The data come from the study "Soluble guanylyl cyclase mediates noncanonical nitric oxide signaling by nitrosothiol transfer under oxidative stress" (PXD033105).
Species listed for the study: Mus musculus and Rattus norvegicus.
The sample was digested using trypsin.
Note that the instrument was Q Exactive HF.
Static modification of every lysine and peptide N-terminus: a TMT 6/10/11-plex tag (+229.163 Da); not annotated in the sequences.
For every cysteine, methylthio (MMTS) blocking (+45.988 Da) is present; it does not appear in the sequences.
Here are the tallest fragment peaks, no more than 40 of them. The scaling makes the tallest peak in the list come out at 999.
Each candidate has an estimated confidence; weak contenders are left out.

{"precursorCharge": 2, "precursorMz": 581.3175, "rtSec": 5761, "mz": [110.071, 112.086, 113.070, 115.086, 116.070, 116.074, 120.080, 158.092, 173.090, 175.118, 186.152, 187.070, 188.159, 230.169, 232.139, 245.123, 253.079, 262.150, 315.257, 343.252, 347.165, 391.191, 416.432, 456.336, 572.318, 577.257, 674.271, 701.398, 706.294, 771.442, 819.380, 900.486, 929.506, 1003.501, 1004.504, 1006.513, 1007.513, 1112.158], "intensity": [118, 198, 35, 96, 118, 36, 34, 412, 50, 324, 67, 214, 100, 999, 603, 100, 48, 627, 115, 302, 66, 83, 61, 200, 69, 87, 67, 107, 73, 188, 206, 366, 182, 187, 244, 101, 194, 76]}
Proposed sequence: LLEGEESR
Assignment confidence: confident, 99%
Molecular formula: C46[13C]4H85N12[15N]O18
Error: -3.1 ppm
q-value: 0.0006
Observed mass: 1160.620 Da
Order not fixed by the main ion series: G4-E5
Peak assignments:
112.09	imm. R-NH3
158.09	y1-NH3
175.12	y1
187.07	internal-EG
230.17	tag ion
245.12	y2-NH3
262.15	y2
315.26	a1
343.25	b1
391.19	y3
456.34	b2
577.26	y5
706.29	y6
771.44	b5
819.38	y7
900.49	b6